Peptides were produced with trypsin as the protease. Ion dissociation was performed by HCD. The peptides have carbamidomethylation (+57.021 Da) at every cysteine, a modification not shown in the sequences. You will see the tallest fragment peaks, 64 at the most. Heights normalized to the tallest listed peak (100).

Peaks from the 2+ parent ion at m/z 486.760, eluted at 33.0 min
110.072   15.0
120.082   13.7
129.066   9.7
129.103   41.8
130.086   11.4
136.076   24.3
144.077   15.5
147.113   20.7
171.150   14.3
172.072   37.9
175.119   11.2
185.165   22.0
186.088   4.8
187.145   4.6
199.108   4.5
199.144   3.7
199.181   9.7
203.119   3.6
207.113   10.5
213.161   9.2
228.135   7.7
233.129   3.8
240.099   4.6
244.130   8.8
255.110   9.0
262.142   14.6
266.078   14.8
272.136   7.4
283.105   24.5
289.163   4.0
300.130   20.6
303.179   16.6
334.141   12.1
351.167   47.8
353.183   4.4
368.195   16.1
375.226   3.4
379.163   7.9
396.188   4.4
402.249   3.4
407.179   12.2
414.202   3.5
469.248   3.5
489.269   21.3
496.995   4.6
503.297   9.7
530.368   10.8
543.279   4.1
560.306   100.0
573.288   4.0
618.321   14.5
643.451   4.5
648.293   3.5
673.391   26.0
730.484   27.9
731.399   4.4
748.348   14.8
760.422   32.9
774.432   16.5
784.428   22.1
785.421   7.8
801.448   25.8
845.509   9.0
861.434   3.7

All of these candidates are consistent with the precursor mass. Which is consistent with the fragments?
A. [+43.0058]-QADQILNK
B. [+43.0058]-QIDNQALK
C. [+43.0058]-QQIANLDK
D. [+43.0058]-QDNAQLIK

The answer is C. b and y ions matched to peaks: 3 for A, 3 for B, 9 for C and 3 for D.

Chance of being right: 99%
Labelled peaks: 560.31: y_5, 129.10: y_1-H2O, 172.07: b_1, 673.39: y_6, 801.45: y_7, 283.11: b_2-NH3, 784.43: y_7-NH3, 489.27: y_4, 147.11: y_1, 300.13: b_2, 144.08: a_1, 262.14: y_2, 130.09: y_1-NH3, 244.13: y_2-H2O, 228.14: internal NL, 272.14: a_2, 186.09: internal AN, 396.19: b_3-NH3, 543.28: y_5-NH3, 414.20: internal ANLD, 375.23: y_3